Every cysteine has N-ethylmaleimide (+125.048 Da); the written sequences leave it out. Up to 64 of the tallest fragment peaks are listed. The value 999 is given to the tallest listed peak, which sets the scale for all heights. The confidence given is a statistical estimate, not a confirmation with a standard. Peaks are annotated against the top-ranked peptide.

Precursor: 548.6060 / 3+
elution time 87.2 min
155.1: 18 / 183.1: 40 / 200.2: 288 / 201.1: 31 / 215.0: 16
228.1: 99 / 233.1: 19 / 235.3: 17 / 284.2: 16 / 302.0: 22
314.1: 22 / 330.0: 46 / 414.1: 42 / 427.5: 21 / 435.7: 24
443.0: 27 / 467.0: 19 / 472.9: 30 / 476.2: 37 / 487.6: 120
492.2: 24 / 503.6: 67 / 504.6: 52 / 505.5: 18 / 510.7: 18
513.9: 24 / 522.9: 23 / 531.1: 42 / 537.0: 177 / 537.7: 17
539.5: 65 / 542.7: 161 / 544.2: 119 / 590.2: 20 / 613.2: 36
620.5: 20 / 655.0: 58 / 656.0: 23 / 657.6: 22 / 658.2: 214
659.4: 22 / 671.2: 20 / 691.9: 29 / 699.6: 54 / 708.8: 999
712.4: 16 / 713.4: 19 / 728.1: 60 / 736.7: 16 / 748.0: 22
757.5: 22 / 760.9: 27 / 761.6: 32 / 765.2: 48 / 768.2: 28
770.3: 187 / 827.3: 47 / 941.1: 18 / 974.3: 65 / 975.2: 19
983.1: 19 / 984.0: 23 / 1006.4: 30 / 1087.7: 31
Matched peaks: 476.2: y4, 728.1: y6, 827.3: y7, 414.1: y7^2+, 974.3: y8, 487.6: y8^2+, 544.2: y9^2+, 658.2: y10^2+, 708.8: y11^2+, 765.2: y12^2+, 228.1: b2, 200.2: a2, 542.7: precursor-H2O^3+, 975.2: y8 isotope
Match: NLTCIFVDHGMLR (high)
Modified residues: only the fixed ones
Chemical formula: C72H114N20O20S2
Monoisotopic mass: 1642.7960 Da
Precursor error: +0.1 ppm
Neutral mass: 1642.796 Da
Stretches of unproven order: D8-H9, G10-R13

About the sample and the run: Protease for the digest: trypsin. Instrument used: Orbitrap Fusion Lumos. Fragmentation used: HCD. Low-resolution MS/MS; allow 0.5 m/z on fragment masses.